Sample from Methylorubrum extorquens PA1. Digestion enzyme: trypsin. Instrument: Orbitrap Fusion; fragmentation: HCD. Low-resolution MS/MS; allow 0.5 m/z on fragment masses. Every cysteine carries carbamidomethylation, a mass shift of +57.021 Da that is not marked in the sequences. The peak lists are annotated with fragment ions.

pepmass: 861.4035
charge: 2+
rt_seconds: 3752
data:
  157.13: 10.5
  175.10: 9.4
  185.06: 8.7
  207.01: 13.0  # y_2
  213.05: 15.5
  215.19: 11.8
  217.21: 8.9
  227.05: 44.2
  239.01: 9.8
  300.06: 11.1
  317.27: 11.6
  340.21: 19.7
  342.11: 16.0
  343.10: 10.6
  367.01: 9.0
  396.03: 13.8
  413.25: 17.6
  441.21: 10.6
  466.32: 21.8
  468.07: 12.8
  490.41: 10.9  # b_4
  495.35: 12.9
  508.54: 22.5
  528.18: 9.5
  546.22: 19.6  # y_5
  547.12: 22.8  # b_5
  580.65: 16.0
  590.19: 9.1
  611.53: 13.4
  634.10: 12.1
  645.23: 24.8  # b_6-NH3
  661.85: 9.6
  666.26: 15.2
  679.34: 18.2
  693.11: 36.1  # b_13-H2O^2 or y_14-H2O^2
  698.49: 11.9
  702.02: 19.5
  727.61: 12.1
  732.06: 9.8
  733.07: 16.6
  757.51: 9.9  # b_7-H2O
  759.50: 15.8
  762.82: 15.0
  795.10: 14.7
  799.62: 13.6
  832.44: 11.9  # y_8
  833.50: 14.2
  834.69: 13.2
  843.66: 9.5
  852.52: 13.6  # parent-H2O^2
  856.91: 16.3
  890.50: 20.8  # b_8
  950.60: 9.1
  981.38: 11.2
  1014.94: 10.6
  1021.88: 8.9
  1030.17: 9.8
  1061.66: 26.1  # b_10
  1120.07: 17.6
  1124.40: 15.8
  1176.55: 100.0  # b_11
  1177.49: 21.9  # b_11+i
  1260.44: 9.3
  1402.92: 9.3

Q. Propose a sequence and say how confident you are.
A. RYGIGDLDGNDPELTS
Estimated confidence: 99%